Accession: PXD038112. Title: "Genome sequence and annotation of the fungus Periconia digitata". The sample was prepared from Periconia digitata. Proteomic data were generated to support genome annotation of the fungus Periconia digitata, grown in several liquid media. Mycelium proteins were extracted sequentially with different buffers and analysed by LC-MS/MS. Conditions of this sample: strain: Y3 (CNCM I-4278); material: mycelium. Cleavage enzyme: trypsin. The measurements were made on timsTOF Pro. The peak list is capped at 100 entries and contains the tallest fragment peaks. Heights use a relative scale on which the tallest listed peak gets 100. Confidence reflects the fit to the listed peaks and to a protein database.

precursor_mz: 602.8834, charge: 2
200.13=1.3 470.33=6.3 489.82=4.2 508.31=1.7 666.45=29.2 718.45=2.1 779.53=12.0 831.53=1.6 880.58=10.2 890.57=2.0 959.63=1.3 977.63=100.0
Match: NIPTLPVPLLK
Assignment confidence: 99%
Formula: C58H101N13O14; Monoisotopic mass: 1203.7591 Da; Bonds covered: 5 of 10; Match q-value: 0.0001; Peptide ends: one end was not made by the enzyme; Stretches of unproven order: N1-I2, P6-V7, P8-K11
Identified fragments: 200.13 -> a2, 470.33 -> y4, 508.31 -> int(PTLPV), 666.45 -> y6, 779.53 -> y7, 880.58 -> y8, 959.63 -> y9-H2O, 977.63 -> y9